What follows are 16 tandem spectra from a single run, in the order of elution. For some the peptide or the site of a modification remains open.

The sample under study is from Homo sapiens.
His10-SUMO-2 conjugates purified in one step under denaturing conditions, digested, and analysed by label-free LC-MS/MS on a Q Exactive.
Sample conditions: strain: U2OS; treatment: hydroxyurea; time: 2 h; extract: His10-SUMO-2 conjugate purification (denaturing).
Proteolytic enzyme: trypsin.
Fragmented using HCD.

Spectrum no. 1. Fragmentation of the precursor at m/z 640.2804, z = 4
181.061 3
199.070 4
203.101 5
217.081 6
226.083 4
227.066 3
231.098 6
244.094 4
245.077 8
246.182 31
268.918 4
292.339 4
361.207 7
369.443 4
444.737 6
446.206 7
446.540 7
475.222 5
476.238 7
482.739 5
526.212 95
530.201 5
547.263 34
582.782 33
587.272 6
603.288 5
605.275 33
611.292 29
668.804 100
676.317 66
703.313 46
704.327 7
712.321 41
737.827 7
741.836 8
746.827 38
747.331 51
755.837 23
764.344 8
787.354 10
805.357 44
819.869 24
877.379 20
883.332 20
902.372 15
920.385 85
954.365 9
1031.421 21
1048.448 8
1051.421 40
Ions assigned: {"246.182": "y2", "361.207": "y3", "476.238": "y4", "605.275": "y5", "676.317": "y6", "805.357": "y7", "920.385": "y8", "1048.448": "y9", "482.739": "b8^2+", "547.263": "b9^2+", "582.782": "b10^2+", "611.292": "b11^2+", "668.804": "b12^2+", "446.206": "b12^3+", "712.321": "b13^2+", "475.222": "b13^3+", "755.837": "b14^2+", "819.869": "b15^2+", "877.379": "b16^2+", "587.272": "y5-18", "787.354": "y7-18", "902.372": "y8-18", "1031.421": "y9-17", "203.101": "b3-18^2+", "703.313": "b13-18^2+", "746.827": "b14-18^2+", "747.331": "b14-17^2+", "217.081": "int DE-28", "226.083": "int NE-18", "227.066": "int DE-18", "244.094": "int NE", "245.077": "int DE", "446.540": "b12^3+ isotope"}
Leading candidate: HREREAANEAGDSSQDEAEDDVK
Estimated probability: 99%
Bonds covered: 14 of 22
Taxon: Homo sapiens

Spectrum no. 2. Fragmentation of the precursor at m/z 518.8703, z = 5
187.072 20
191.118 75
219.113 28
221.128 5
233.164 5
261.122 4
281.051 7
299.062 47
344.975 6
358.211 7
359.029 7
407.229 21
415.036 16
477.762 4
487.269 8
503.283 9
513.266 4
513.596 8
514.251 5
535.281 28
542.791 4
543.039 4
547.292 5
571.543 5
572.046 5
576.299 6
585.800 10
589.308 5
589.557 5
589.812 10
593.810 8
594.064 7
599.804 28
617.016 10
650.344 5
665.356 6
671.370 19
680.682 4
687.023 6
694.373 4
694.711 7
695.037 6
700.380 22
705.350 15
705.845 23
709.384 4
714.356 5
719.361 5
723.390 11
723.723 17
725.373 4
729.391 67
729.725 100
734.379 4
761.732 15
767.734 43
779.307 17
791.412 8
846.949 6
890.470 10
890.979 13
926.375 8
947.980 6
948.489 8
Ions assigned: {"407.229": "y3", "665.356": "y11^2+", "617.016": "y15^3+", "671.370": "y16^3+", "700.380": "y17^3+", "729.391": "y18^3+", "767.734": "y19^3+", "791.412": "y20^3+", "219.113": "b2", "725.373": "y12-17^2+", "191.118": "a2", "729.725": "y18^3+ isotope"}
Leading candidate: AFADSSYLLRHQRTHSGQKPYK
Estimated probability: 90%
Bonds covered: 8 of 21
Taxon: Homo sapiens

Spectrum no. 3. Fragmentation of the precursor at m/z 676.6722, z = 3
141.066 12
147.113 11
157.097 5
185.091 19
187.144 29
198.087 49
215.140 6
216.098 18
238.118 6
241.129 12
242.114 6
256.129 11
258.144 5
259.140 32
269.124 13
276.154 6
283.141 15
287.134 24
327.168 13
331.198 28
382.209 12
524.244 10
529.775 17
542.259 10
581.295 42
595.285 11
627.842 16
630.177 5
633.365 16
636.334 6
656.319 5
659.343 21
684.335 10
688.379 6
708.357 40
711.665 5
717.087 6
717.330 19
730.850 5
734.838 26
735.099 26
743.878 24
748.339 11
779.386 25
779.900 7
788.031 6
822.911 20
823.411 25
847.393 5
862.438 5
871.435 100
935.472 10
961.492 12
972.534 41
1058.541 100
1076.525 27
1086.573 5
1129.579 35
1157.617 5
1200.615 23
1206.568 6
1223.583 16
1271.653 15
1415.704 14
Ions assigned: {"147.113": "y1", "688.379": "y6", "961.492": "y8", "1058.541": "y9", "529.775": "y9^2+", "1129.579": "y10", "1200.615": "y11", "1271.653": "y12", "636.334": "y12^2+", "1415.704": "y14", "708.357": "y14^2+", "743.878": "y15^2+", "779.386": "y16^2+", "822.911": "y17^2+", "871.435": "y18^2+", "935.472": "y20^2+", "216.098": "b3", "287.134": "b4", "542.259": "b7", "258.144": "y2-17", "862.438": "y18-18^2+", "141.066": "b2-18", "198.087": "b3-18", "269.124": "b4-18", "524.244": "b7-18", "595.285": "b8-18", "259.140": "a4", "157.097": "int PS-28", "185.091": "int PS", "238.118": "int APS-18", "256.129": "int APS", "327.168": "int TGAP", "656.319": "int PC(+57.02)LER", "823.411": "y17^2+ isotope"}
Leading candidate: GTGAPSAAGSAAAPC(+57.02)LERAGQK
Estimated probability: 99%
Bonds covered: 14 of 21
Taxon: Homo sapiens

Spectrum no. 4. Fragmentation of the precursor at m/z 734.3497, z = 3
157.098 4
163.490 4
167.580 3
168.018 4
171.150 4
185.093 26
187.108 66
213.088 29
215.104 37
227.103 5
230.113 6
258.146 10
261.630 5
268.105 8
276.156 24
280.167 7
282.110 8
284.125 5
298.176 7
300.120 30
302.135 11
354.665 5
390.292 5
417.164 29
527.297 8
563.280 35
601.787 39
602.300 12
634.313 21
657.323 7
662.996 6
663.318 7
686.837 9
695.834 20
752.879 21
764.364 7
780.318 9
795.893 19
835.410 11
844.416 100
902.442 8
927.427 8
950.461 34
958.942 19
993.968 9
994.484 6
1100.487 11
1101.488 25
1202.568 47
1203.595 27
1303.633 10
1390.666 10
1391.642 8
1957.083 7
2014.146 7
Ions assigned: {"276.156": "y2", "1202.568": "y12", "601.787": "y12^2+", "1303.633": "y13", "1390.666": "y14", "695.834": "y14^2+", "795.893": "y16^2+", "844.416": "y17^2+", "950.461": "y19^2+", "993.968": "y20^2+", "215.104": "b2", "302.135": "b3", "258.146": "y2-18", "657.323": "y5-18", "686.837": "y14-18^2+", "835.410": "y17-18^2+", "284.125": "b3-18", "187.108": "a2", "157.098": "int SP-28", "185.093": "int SP", "213.088": "int PD", "280.167": "int PSL-18", "282.110": "int SPD-18", "298.176": "int PSL", "300.120": "int SPD"}
Leading candidate: DVSPDPSLSTPGSAGSARQDEK
Estimated probability: 90%
Bonds covered: 8 of 21
Taxon: Homo sapiens

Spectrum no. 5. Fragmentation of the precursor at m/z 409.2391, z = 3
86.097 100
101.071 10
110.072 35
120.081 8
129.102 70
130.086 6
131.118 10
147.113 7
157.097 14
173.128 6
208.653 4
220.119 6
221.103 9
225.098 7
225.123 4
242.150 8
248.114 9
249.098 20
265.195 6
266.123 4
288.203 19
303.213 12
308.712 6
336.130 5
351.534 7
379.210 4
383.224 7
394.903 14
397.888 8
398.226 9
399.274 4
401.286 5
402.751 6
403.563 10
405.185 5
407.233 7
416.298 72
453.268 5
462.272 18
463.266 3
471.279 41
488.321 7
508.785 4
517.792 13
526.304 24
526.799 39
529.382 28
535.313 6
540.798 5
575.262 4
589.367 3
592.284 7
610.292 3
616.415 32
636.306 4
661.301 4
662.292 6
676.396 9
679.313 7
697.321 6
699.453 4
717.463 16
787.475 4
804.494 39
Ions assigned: {"147.113": "y1", "303.213": "y2", "416.298": "y3", "208.653": "y3^2+", "529.382": "y4", "265.195": "y4^2+", "616.415": "y5", "308.712": "y5^2+", "717.463": "y6", "804.494": "y7", "402.751": "y7^2+", "471.279": "y8^2+", "535.313": "y9^2+", "157.097": "b1", "610.292": "b5", "697.321": "b6", "130.086": "y1-17", "399.274": "y3-17", "699.453": "y6-18", "787.475": "y7-17", "462.272": "y8-18^2+", "526.304": "y9-18^2+", "526.799": "y9-17^2+", "405.185": "b3-17", "592.284": "b5-18", "679.313": "b6-18", "129.102": "a1", "403.563": "parent-17^3+", "225.098": "int HS", "266.123": "int QH", "86.097": "immonium L/I", "101.071": "immonium Q", "110.072": "immonium H"}
Leading candidate: (+43.01)-LQHSTSILRK
Estimated probability: 99%
Bonds covered: 9 of 9
Taxon: Homo sapiens

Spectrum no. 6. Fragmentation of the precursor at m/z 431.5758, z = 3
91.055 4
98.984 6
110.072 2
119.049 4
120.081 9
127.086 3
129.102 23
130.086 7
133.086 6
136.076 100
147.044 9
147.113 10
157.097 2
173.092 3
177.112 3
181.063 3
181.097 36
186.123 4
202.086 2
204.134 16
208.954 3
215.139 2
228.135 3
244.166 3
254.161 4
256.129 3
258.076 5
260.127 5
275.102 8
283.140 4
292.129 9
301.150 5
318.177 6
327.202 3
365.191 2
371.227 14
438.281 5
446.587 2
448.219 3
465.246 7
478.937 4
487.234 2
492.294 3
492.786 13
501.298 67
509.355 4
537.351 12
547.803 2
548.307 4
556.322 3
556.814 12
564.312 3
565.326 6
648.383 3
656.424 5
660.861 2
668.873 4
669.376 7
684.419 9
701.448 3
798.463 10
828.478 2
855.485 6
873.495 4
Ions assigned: {"147.113": "y1", "204.134": "y2", "318.177": "y3", "465.246": "y4", "564.312": "y5", "501.298": "y9^2+", "565.326": "y10^2+", "292.129": "b2", "828.478": "b7", "129.102": "y1-18", "130.086": "y1-17", "186.123": "y2-18", "301.150": "y3-17", "448.219": "y4-17", "492.786": "y9-17^2+", "556.814": "y10-17^2+", "275.102": "b2-17", "254.161": "int PR", "438.281": "int PRIA", "537.351": "int PRIAV", "684.419": "int PRIAVF", "120.081": "immonium F", "136.076": "immonium Y"}
Leading candidate: YQPRIAVFNGK
Estimated probability: 99%
Bonds covered: 7 of 10
Taxon: Homo sapiens

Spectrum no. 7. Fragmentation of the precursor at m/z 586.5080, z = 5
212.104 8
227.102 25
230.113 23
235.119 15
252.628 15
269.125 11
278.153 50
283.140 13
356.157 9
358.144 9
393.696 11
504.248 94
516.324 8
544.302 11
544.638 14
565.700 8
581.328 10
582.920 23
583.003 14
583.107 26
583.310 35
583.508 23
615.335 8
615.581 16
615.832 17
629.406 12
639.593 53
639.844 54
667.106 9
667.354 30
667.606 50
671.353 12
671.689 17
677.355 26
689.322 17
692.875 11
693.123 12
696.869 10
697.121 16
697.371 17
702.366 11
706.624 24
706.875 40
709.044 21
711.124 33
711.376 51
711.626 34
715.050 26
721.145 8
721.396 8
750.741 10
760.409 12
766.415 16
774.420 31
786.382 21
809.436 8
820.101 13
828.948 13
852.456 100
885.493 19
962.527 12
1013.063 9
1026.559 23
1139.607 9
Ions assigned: {"278.153": "y2", "504.248": "y4", "252.628": "y4^2+", "689.322": "y6", "786.382": "y7", "393.696": "y7^2+", "750.741": "y20^3+", "774.420": "y21^3+", "820.101": "y22^3+", "852.456": "y23^3+", "677.355": "b19^3+", "715.050": "b20^3+", "766.415": "b22^3+", "356.157": "b4-18", "583.107": "parent-17^5+", "283.140": "int PGQ", "358.144": "int PEM", "583.310": "parent-17^5+ isotope", "583.508": "parent-17^5+ 2nd isotope"}
Leading candidate: SGTQPHAATRLSLQQPRAELPGQPEMK
Estimated probability: 90%
Bonds covered: 10 of 26
Taxon: Homo sapiens

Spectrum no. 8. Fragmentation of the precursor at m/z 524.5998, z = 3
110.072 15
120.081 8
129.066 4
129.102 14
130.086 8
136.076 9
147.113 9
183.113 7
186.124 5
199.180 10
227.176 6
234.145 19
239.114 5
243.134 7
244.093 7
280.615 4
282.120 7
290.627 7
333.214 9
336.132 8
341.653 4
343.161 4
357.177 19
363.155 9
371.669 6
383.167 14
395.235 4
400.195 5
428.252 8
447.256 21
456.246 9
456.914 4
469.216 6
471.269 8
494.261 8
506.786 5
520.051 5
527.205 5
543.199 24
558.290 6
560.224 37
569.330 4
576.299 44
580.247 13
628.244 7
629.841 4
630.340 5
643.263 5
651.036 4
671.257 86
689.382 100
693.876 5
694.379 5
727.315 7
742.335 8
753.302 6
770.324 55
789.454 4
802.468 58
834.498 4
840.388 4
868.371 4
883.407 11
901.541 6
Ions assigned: {"147.113": "y1", "234.145": "y2", "333.214": "y3", "447.256": "y4", "576.299": "y5", "689.382": "y6", "802.468": "y7", "901.541": "y8", "282.120": "b2", "383.167": "b3", "543.199": "b4", "671.257": "b5", "336.132": "b5^2+", "770.324": "b6", "883.407": "b7", "129.102": "y1-18", "130.086": "y1-17", "558.290": "y5-18", "506.786": "y9-17^2+", "753.302": "b6-17", "643.263": "a5", "742.335": "a6", "199.180": "int II-28", "227.176": "int II", "239.114": "int HT", "243.134": "int IE", "244.093": "int EN", "343.161": "int ENV", "357.177": "int IEN", "456.246": "int IENV", "527.205": "int HTC(+57.02)Q", "110.072": "immonium H"}
Leading candidate: (+43.01)-THTC(+57.02)QVIIENVSK
Estimated probability: 99%
Bonds covered: 11 of 12
Taxon: Homo sapiens

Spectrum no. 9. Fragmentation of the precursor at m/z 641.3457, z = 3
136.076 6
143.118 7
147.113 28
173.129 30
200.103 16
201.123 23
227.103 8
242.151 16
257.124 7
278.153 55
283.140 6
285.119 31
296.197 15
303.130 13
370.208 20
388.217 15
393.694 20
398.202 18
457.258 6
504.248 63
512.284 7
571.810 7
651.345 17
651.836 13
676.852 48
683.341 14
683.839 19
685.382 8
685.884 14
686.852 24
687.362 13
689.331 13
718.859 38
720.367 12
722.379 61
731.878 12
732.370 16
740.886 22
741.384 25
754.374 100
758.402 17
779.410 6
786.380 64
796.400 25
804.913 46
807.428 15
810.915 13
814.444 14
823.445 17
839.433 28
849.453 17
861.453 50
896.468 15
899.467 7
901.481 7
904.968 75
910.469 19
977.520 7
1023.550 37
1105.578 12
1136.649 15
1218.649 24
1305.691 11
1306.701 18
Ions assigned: {"147.113": "y1", "278.153": "y2", "504.248": "y4", "689.331": "y6", "786.380": "y7", "393.694": "y7^2+", "899.467": "y8", "676.852": "y12^2+", "740.886": "y13^2+", "804.913": "y14^2+", "861.453": "y15^2+", "904.968": "y16^2+", "201.123": "b2", "1023.550": "b9", "512.284": "b9^2+", "1136.649": "b10", "731.878": "y13-18^2+", "732.370": "y13-17^2+", "796.400": "y14-17^2+", "296.197": "b3-18", "173.129": "a2", "227.103": "int PE", "242.151": "int LQ", "257.124": "int QQ", "283.140": "int PGQ", "370.208": "int LQQ", "741.384": "y13^2+ isotope"}
Leading candidate: LSLQQPRAELPGQPEMK
Estimated probability: 99%
Bonds covered: 11 of 16
Taxon: Homo sapiens

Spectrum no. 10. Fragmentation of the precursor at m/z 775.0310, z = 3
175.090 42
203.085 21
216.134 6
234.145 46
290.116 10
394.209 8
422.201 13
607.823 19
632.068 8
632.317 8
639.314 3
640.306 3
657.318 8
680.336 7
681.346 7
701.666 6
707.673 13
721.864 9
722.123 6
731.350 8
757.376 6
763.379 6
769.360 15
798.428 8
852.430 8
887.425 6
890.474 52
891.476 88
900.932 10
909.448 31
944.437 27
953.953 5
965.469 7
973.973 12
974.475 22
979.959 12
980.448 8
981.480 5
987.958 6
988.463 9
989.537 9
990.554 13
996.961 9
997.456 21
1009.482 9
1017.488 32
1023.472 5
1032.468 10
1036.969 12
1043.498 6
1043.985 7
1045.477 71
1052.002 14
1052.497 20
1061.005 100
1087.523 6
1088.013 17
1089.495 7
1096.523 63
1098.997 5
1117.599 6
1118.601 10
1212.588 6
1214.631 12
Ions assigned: {"234.145": "y2", "175.090": "y3^2+", "852.430": "y14^2+", "909.448": "y15^2+", "973.973": "y16^2+", "1017.488": "y17^2+", "1061.005": "y18^2+", "707.673": "y18^3+", "1096.523": "y19^2+", "731.350": "y19^3+", "203.085": "b2", "290.116": "b3", "987.958": "b17^2+", "1045.477": "b18^2+", "216.134": "y2-18", "900.932": "y15-17^2+", "1052.002": "y18-18^2+", "1052.497": "y18-17^2+", "1087.523": "y19-18^2+", "1088.013": "y19-17^2+", "1036.969": "b18-17^2+", "769.360": "parent-17^3+", "974.475": "y16^2+ isotope", "988.463": "b17^2+ isotope"}
Leading candidate: MASSENGTNFRFTRFVEDSK
Estimated probability: 90%
Bonds covered: 8 of 19
Taxon: Homo sapiens

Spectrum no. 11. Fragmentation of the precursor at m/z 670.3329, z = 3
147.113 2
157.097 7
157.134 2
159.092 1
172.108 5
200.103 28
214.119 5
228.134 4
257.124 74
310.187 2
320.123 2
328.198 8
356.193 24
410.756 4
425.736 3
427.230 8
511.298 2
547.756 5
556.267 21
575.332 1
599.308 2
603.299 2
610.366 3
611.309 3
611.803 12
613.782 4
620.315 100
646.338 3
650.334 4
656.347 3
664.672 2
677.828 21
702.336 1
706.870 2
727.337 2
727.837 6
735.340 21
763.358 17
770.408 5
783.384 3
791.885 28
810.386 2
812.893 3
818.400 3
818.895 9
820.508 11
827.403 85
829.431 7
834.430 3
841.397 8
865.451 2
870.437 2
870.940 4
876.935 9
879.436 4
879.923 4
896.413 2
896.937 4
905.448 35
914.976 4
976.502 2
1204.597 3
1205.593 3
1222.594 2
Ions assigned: {"147.113": "y1", "425.736": "y6^2+", "620.315": "y9^2+", "677.828": "y10^2+", "735.340": "y11^2+", "791.885": "y12^2+", "827.403": "y13^2+", "876.935": "y14^2+", "905.448": "y15^2+", "200.103": "b2", "257.124": "b3", "356.193": "b4", "427.230": "b5", "1222.594": "y9-17", "611.309": "y9-18^2+", "611.803": "y9-17^2+", "818.400": "y13-18^2+", "818.895": "y13-17^2+", "896.937": "y15-17^2+", "172.108": "a2", "328.198": "a4", "157.097": "int VG", "228.134": "int GVA"}
Leading candidate: (+43.01)-GVGVALDDPYENYRRNK
Estimated probability: 99%
Bonds covered: 9 of 16
Taxon: Homo sapiens

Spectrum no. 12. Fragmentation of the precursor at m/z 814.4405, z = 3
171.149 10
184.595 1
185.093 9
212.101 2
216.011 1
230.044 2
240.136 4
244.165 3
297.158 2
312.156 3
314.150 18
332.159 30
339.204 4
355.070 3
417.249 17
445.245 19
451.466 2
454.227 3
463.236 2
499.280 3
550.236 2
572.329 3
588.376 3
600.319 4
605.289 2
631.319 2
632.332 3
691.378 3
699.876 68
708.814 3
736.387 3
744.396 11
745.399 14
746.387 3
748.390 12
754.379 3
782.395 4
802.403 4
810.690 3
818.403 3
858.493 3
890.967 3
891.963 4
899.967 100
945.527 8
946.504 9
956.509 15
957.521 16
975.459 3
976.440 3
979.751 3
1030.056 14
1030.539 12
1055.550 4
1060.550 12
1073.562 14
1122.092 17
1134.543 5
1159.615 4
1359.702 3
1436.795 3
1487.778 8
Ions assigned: {"463.236": "y5", "445.245": "y9^2+", "946.504": "y10", "1359.702": "y15", "1487.778": "y16", "744.396": "y16^2+", "899.967": "y19^2+", "956.509": "y20^2+", "1030.056": "y21^2+", "1073.562": "y22^2+", "1122.092": "y23^2+", "332.159": "y3-17", "890.967": "y19-18^2+", "171.149": "a2", "185.093": "int PS", "312.156": "int PVD"}
Leading candidate: VVPSFLPVDQGGSLVGRNGVGGMAK
Estimated probability: 90%
Bonds covered: 10 of 24
Taxon: Homo sapiens

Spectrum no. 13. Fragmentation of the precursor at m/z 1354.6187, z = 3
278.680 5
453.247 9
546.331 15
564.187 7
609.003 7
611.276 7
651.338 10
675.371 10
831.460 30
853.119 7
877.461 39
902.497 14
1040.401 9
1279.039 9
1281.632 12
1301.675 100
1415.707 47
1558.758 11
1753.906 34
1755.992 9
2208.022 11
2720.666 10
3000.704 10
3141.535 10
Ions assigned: {"546.331": "y5", "675.371": "y6", "831.460": "y8", "902.497": "y9", "1301.675": "y13", "651.338": "y13^2+", "1415.707": "y14", "1753.906": "y18", "877.461": "y18^2+", "453.247": "int PGALN"}
Leading candidate: DSPYYQGFESYYSPSYAQSSPGALNPSSQAGVESQALK isolated at M+1
Estimated probability: 55%

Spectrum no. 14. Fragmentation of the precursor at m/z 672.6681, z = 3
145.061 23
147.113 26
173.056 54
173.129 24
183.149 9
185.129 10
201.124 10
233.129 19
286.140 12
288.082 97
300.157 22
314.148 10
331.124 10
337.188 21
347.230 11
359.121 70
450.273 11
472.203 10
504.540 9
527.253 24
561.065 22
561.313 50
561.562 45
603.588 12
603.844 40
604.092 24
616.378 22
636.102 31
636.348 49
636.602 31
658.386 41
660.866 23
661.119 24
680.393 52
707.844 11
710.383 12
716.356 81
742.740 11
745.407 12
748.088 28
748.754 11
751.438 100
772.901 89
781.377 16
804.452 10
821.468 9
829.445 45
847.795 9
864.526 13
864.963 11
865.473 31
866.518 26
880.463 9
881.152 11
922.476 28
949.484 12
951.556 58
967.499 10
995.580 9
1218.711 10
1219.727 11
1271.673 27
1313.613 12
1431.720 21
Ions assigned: {"147.113": "y1", "616.378": "y5", "866.518": "y7", "995.580": "y8", "1271.673": "y10", "636.348": "y10^2+", "1431.720": "y11", "716.356": "y11^2+", "772.901": "y12^2+", "829.445": "y13^2+", "864.963": "y14^2+", "922.476": "y15^2+", "173.056": "b1", "288.082": "b2", "359.121": "b3", "472.203": "b4", "707.844": "y11-17^2+", "145.061": "a1", "331.124": "a3", "300.157": "int DAL"}
Leading candidate: (+43.01)-EDALIC(+57.02)FEEHIRALEK
Estimated probability: 99%
Bonds covered: 10 of 15
Taxon: Homo sapiens
Likely interfering peptide: LAPSFPSPPAVSIASFVTVK/3 at m/z 672.38, with b2 185.129, y3 347.230, y7 751.438, y8 864.526, y9 951.556, y12 1218.711

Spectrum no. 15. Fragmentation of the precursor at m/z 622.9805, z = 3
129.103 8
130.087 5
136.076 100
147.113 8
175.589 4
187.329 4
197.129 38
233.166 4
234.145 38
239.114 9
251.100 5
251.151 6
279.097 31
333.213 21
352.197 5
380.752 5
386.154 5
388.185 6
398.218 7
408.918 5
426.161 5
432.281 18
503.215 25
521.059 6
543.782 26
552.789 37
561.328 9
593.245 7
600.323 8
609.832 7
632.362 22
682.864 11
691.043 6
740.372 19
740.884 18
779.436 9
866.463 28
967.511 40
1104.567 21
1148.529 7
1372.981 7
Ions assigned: {"147.113": "y1", "234.145": "y2", "333.213": "y3", "432.281": "y4", "561.328": "y5", "632.362": "y6", "779.436": "y7", "866.463": "y8", "967.511": "y9", "1104.567": "y10", "552.789": "y10^2+", "682.864": "y12^2+", "740.372": "y13^2+", "388.185": "b3", "503.215": "b4", "129.103": "y1-18", "130.087": "y1-17", "543.782": "y10-18^2+", "600.323": "y11-18^2+", "197.129": "a2", "239.114": "int HT", "251.151": "int IH", "279.097": "int YD", "352.197": "int IHT", "398.218": "int FIH", "136.076": "immonium Y"}
Leading candidate: (-17.03)-QLYDFIHTSFAEVVSK
Estimated probability: 99%
Bonds covered: 12 of 15
Taxon: Homo sapiens

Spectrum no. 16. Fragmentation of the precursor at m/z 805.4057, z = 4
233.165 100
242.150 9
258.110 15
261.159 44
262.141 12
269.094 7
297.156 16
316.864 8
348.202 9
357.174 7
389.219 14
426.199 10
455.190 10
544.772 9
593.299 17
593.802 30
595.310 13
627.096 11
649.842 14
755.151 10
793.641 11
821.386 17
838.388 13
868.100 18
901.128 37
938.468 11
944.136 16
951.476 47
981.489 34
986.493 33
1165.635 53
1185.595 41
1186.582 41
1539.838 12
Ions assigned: {"262.141": "y2", "595.310": "y5", "838.388": "y7", "951.476": "y8", "544.772": "y9^2+", "1185.595": "y10", "593.299": "y10^2+", "649.842": "y11^2+", "986.493": "y24^3+", "261.159": "b2", "389.219": "b3", "233.165": "a2", "242.150": "int LQ", "258.110": "int QE", "348.202": "int LPH", "357.174": "int QEV", "593.802": "y10^2+ isotope"}
Leading candidate: FLQEVDFFQRYFIADLPHLQDSFVDK isolated at M+1
Estimated probability: 85%
Bonds covered: 9 of 25
Taxon: Homo sapiens